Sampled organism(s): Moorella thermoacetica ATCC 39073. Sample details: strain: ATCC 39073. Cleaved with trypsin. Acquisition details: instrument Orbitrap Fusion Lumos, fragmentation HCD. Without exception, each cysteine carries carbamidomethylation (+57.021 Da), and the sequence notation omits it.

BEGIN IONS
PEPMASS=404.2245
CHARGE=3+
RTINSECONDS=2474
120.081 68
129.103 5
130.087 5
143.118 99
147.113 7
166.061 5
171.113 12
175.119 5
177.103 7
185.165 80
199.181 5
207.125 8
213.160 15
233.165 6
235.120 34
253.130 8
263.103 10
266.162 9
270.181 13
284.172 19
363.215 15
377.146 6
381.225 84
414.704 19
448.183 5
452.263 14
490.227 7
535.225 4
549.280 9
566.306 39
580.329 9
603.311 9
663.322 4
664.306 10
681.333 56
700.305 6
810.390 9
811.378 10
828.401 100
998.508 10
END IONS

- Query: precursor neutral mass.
  First m/z − 1.00728, then × 3: 1209.652 Da.

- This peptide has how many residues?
  It has 11 residues.

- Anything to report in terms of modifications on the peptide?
  None.

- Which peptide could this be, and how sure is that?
  IVGIFDNAPHK
Match probability: 99%

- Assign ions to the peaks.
  120.081: immonium F; 129.103: y1-18; 130.087: y1-17; 143.118: int. GI-28; 147.113: y1; 171.113: int. GI; 185.165: a2; 207.125: int. PH-28; 213.160: b2; 235.120: int. PH; 263.103: int. FD; 266.162: y2-18; 270.181: b3; 284.172: y2; 363.215: y3-18; 377.146: int. FDN; 381.225: y3; 414.704: y7(2+); 448.183: int. FDNA; 452.263: y4; 490.227: int. IFDN; 566.306: y5; 663.322: y6-18; 664.306: y6-17; 681.333: y6; 810.390: y7-18; 811.378: y7-17; 828.401: y7; 998.508: y9

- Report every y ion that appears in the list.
  y1, y2, y3, y4, y5, y6, y7 and y9.